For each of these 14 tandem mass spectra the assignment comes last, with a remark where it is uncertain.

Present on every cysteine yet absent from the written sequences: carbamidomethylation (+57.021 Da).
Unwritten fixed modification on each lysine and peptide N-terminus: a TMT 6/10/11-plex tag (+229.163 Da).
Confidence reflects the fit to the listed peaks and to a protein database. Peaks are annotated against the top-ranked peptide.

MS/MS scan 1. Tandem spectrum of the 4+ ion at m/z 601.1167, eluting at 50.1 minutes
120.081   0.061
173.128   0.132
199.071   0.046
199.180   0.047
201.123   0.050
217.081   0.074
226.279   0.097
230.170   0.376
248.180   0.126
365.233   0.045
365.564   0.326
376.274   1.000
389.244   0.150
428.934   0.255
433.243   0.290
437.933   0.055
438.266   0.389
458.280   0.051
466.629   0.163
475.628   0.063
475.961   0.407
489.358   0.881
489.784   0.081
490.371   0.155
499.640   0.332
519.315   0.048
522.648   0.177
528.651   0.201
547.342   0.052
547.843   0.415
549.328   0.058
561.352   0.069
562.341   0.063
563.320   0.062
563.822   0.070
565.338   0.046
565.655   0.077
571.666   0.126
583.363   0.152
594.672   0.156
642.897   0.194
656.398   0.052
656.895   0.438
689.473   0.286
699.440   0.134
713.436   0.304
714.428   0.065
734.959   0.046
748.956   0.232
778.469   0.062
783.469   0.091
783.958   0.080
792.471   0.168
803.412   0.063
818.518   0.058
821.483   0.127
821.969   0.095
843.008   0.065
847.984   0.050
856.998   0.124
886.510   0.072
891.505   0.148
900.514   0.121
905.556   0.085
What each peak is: none
Rank 1: unidentified
Precursor neutral mass: 2400.438 Da

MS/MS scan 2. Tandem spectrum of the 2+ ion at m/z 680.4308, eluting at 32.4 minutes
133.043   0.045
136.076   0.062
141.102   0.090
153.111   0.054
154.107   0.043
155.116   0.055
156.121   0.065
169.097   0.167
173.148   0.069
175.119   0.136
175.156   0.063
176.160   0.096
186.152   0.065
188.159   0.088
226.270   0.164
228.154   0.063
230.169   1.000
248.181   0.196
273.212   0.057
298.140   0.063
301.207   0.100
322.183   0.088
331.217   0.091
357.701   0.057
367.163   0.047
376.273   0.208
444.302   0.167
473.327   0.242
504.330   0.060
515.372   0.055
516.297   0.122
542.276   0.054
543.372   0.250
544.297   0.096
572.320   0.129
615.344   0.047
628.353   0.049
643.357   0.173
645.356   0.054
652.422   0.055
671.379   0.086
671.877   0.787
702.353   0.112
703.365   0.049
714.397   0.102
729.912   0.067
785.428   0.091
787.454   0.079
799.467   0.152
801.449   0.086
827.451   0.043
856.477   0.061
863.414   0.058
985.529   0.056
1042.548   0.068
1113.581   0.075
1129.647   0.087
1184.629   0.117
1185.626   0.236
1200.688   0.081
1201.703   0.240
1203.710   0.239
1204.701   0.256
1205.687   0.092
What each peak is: none
Rank 1: none found
Precursor neutral mass: 1358.847 Da

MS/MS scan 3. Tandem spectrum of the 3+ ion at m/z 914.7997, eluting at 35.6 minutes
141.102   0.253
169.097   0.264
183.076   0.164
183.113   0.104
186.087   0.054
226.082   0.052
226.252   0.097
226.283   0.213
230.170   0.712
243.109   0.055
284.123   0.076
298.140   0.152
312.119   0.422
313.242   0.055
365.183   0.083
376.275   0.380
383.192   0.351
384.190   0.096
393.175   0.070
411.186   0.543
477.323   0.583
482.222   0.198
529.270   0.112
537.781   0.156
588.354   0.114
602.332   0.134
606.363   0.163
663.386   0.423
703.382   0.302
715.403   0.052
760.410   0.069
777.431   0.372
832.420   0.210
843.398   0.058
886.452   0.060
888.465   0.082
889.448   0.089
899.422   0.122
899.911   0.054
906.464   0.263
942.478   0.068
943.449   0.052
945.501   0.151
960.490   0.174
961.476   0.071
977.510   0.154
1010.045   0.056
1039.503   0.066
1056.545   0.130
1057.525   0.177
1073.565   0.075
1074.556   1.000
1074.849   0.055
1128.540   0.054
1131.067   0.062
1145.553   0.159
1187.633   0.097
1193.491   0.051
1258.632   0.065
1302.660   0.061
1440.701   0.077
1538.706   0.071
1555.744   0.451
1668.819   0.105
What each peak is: none
Rank 1: no peptide assigned
Precursor neutral mass: 2741.377 Da

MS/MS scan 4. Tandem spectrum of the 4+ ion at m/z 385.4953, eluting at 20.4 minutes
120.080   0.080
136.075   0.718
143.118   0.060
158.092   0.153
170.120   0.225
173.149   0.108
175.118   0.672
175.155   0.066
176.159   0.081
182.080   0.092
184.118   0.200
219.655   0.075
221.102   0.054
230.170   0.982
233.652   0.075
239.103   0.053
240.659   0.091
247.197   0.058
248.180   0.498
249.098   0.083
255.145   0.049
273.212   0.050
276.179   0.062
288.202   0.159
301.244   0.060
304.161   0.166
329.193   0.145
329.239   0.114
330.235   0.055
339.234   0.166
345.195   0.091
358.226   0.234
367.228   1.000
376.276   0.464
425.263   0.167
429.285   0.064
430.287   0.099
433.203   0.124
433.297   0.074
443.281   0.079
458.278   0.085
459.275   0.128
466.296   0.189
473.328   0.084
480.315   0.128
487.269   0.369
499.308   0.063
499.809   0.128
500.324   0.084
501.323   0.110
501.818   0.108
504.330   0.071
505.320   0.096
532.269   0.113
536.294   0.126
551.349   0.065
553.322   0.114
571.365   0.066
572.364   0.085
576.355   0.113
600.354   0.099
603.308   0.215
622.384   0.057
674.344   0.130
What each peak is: none
Rank 1: not identified
Precursor neutral mass: 1537.952 Da

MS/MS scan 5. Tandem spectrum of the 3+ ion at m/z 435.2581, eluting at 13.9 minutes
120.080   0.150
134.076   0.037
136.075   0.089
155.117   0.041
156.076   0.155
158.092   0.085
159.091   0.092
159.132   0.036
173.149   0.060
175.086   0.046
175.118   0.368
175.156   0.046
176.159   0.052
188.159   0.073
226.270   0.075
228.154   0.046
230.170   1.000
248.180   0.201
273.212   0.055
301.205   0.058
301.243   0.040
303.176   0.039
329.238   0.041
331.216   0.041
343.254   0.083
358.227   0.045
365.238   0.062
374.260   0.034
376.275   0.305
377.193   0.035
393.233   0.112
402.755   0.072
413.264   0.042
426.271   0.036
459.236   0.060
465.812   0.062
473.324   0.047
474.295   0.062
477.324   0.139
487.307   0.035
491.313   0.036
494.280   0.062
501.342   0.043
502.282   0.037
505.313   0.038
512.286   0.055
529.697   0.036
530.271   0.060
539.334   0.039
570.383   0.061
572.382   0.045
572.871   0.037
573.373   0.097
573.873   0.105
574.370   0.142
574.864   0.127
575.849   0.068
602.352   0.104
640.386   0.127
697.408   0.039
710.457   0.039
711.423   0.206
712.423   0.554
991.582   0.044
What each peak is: none
Rank 1: unknown
Precursor neutral mass: 1302.752 Da

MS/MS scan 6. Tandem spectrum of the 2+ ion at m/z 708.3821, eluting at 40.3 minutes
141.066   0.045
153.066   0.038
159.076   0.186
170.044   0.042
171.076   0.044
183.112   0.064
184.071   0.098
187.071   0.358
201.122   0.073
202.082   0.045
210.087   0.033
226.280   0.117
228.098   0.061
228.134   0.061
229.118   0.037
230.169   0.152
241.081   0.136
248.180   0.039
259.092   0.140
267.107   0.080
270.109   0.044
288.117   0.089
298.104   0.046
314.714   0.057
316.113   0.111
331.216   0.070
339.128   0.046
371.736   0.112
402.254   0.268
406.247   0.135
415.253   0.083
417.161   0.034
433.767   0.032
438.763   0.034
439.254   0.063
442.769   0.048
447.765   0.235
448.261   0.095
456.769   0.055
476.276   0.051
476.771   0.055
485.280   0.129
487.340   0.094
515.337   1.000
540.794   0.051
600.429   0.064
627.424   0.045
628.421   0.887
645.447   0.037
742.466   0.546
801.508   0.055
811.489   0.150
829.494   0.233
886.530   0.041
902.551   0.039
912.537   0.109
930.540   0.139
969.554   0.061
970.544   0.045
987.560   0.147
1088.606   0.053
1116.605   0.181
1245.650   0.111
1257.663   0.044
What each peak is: none
Rank 1: unidentified
Precursor neutral mass: 1414.750 Da

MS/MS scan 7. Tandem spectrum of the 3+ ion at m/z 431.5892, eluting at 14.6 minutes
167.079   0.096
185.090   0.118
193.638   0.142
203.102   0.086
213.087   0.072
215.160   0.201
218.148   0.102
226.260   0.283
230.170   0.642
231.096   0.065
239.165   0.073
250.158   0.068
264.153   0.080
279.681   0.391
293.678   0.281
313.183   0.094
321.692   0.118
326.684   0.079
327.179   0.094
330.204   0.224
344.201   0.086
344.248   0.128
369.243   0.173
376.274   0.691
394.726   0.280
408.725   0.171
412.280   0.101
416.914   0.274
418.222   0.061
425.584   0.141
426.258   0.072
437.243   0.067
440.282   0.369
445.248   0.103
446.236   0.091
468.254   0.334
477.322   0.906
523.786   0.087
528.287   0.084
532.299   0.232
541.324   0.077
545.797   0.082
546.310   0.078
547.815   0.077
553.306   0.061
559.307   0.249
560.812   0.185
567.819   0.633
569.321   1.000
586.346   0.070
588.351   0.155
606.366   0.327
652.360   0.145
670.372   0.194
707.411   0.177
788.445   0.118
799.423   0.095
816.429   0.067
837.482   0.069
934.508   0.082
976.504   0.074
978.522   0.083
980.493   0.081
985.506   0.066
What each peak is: 569.321 (b3-NH3), 477.322 (y2), 376.274 (y1), 230.170 (cleaved tag), 440.282 (b2-NH3), 606.366 (y3), 293.678 (b3^2+), 670.372 (b4-NH3), 707.411 (y4), 408.725 (b5^2+), 588.351 (y3-H2O), 193.638 (b1^2+), 425.584 (precursor-H2O^3+), 788.445 (a5), 445.248 (y6-H2O^2+), 203.102 (internal ET-CO), 344.201 (b4^2+), 239.165 (y2^2+), 213.087 (internal ET-H2O), 586.346 (b3), 816.429 (b5), 231.096 (internal ET)
Rank 1: RAETETK, probability 75%
Precursor neutral mass: 1291.746 Da

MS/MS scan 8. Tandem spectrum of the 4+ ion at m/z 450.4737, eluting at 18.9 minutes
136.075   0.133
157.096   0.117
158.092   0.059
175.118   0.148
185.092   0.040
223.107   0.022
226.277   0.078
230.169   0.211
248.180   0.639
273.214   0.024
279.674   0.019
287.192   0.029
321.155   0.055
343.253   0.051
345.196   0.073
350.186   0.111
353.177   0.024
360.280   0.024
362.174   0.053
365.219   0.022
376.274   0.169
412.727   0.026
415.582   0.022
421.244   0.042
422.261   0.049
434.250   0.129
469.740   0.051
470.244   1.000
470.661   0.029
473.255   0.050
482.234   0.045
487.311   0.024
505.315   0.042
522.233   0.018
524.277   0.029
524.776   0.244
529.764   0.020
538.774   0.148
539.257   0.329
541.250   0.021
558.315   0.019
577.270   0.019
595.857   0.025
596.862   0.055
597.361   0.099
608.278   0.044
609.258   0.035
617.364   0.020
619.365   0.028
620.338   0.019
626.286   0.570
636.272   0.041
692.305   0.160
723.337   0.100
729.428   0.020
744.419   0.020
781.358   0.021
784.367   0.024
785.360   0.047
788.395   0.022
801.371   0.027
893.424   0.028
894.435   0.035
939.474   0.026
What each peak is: none
Rank 1: no reliable match
Precursor neutral mass: 1797.866 Da

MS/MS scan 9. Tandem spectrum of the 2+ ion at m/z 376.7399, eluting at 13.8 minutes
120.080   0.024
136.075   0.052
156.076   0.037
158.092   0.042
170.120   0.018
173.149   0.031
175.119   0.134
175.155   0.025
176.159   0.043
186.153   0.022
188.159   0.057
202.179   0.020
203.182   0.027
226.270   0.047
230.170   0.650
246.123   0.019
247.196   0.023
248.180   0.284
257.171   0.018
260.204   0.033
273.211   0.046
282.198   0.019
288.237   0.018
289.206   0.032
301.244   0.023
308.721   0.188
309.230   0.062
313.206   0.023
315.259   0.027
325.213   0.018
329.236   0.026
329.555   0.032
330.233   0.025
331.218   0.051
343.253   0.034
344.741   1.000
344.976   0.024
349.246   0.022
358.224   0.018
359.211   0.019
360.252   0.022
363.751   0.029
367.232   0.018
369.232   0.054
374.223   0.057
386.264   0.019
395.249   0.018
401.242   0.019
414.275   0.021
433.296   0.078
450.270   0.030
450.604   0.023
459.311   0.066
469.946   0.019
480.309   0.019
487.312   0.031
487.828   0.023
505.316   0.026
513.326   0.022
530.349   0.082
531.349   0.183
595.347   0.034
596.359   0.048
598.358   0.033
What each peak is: none
Rank 1: no reliable match
Precursor neutral mass: 751.465 Da

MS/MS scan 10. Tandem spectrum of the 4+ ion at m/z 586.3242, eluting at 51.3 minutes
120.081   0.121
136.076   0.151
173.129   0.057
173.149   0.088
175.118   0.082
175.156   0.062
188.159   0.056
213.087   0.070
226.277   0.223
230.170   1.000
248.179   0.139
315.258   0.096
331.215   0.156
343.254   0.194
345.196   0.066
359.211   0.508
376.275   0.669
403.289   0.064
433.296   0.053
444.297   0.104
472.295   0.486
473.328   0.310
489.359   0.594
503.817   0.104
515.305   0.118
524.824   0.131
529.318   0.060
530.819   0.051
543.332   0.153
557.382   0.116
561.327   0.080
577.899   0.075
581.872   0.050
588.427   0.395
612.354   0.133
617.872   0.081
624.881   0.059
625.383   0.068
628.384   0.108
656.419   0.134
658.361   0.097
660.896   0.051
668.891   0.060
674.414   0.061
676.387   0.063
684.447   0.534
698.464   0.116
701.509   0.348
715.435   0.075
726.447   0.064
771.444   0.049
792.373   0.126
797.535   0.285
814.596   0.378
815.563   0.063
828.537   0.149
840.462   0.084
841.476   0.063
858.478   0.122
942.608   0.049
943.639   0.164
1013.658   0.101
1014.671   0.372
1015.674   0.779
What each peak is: none
Rank 1: unknown
Precursor neutral mass: 2341.268 Da

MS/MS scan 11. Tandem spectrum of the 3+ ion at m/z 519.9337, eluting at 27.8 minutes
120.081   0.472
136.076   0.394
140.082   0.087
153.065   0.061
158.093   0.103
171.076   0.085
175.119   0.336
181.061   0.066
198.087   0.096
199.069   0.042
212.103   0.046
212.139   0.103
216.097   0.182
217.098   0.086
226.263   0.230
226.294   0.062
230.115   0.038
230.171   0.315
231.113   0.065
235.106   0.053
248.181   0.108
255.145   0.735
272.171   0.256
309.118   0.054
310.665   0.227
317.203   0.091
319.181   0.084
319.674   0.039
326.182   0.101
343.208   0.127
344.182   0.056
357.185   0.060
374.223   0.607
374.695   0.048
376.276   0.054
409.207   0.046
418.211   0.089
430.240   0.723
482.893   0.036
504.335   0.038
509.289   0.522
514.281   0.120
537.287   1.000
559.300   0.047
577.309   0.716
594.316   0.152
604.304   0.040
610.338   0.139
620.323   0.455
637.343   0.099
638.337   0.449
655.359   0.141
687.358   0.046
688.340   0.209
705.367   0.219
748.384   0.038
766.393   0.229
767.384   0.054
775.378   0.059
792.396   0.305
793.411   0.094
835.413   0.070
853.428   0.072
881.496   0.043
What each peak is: none
Rank 1: none found
Precursor neutral mass: 1556.779 Da

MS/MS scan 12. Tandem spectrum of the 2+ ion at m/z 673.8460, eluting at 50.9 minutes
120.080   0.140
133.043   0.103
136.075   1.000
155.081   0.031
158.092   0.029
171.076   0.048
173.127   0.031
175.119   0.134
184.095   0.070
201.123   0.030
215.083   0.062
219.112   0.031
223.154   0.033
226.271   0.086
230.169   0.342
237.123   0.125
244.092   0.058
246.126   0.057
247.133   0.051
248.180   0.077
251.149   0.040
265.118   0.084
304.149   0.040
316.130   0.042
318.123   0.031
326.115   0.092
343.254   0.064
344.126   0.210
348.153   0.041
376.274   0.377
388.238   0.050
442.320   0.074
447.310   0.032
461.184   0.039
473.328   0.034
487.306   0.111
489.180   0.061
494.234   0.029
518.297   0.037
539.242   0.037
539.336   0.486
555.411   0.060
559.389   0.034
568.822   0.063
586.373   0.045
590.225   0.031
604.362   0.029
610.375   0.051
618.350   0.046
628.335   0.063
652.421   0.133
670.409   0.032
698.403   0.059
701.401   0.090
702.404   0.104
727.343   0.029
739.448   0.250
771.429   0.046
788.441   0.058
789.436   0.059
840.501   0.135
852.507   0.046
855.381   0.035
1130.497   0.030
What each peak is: none
Rank 1: unknown
Precursor neutral mass: 1345.677 Da

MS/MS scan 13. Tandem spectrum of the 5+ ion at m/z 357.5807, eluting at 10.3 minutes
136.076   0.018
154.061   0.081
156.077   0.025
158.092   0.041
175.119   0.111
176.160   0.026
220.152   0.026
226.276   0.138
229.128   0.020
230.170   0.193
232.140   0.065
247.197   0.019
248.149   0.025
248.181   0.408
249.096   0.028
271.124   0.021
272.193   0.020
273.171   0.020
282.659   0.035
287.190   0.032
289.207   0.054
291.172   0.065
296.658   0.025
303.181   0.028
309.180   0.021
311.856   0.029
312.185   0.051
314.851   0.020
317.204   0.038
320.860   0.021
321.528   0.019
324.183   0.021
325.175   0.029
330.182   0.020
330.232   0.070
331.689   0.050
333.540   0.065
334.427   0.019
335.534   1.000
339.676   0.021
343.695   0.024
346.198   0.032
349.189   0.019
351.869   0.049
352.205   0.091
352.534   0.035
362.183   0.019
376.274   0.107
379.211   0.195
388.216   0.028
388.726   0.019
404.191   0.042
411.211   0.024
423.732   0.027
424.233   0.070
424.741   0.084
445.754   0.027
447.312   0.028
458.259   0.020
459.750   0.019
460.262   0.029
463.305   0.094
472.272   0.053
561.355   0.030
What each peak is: none
Rank 1: not identified
Precursor neutral mass: 1782.867 Da

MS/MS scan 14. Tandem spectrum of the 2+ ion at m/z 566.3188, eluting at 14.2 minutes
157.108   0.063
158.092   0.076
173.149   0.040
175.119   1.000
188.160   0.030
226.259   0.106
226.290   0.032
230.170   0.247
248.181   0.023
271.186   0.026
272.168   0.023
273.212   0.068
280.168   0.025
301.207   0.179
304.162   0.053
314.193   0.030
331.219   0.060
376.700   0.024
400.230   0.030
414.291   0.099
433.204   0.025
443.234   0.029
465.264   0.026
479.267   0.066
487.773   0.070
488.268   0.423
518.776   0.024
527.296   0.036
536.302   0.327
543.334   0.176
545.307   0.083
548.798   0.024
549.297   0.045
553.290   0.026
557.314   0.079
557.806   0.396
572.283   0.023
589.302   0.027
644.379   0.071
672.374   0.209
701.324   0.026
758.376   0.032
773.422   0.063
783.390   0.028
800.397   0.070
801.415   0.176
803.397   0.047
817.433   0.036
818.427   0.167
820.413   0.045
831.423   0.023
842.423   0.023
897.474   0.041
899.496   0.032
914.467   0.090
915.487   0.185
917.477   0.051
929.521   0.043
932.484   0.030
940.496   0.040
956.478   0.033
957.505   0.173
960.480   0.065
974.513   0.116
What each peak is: 175.119 (y1), 557.806 (precursor-NH3^2+), 230.170 (cleaved tag), 672.374 (b4), 301.207 (b1), 543.334 (b3), 801.415 (b5), 957.505 (b6), 414.291 (b2), 557.314 (precursor-H2O^2+), 158.092 (y1-NH3), 644.379 (a4), 273.212 (a1), 479.267 (b6^2+), 157.108 (y1-H2O), 773.422 (a5), 331.219 (y2), 929.521 (a6), 940.496 (b6-NH3), 314.193 (y2-NH3), 443.234 (y3-NH3), 589.302 (y4), 701.324 (y5-NH3), 572.283 (y4-NH3), 831.423 (y6)
Rank 1: ALEEERR, probability 65%
Precursor neutral mass: 1130.623 Da

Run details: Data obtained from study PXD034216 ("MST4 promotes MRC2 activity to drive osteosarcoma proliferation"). Organism of origin: Homo sapiens. The sample: strain: SaOS-2; material: osteosarcoma cells; tmt mix: MST4 overexpression and empty vector control, three replicates each. Digestion of the proteins employed trypsin. Acquisition: HCD on Orbitrap Fusion.